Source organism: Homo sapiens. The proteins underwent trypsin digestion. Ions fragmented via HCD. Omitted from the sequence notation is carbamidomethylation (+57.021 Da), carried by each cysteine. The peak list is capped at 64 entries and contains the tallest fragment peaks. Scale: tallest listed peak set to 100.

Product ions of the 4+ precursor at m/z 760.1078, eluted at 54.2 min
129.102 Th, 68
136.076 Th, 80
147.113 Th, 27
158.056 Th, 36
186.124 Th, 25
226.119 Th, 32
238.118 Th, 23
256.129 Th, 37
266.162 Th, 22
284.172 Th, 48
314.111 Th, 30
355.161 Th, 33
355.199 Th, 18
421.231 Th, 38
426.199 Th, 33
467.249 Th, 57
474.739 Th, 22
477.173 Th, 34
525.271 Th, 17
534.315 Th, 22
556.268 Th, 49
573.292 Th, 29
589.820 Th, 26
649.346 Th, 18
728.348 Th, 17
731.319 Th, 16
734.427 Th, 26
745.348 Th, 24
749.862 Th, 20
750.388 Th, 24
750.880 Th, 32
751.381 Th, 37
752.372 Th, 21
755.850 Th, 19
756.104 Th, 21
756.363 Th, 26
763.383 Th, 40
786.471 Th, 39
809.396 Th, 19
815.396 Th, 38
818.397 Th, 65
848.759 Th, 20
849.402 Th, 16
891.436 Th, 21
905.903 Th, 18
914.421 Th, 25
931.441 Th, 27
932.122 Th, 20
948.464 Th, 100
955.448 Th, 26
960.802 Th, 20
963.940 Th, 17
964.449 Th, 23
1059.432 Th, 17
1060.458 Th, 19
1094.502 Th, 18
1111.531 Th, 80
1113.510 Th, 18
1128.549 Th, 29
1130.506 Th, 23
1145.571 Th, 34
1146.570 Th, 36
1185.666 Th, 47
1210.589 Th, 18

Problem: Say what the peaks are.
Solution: 147.113 y1, 284.172 y2, 421.231 y3, 534.315 y4, 649.346 y5, 763.383 y6, 891.436 y7, 948.464 y8, 474.739 y8 2+, 1111.531 y9, 556.268 y9 2+, 1210.589 y10, 818.397 y14 2+, 815.396 y23 3+, 960.802 y27 3+, 158.056 b1, 731.319 b6, 1059.432 b10, 1130.506 b11, 914.421 b18 2+, 963.940 b19 2+, 964.449 b27 3+, 129.102 y1-H2O, 266.162 y2-H2O, 931.441 y8-NH3, 1094.502 y9-NH3, 809.396 y14-H2O 2+, 314.111 b3-H2O, 477.173 b4-H2O, 905.903 b18-NH3 2+, 955.448 b19-NH3 2+, 755.850 precursor-NH3 4+, 186.124 int(GK), 226.119 int(PQ), 355.161 int(PQE), 426.199 int(PQEA), 136.076 imm(Y), 756.104 precursor-NH3 4+ isotope

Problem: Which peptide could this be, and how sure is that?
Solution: [+43.0058]-NSSYVHGGVDASGKPQEAVYGQNDIHHK
Confidence: 99%

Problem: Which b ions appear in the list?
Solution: b1, b6, b10, b11, b18, b19 and b27.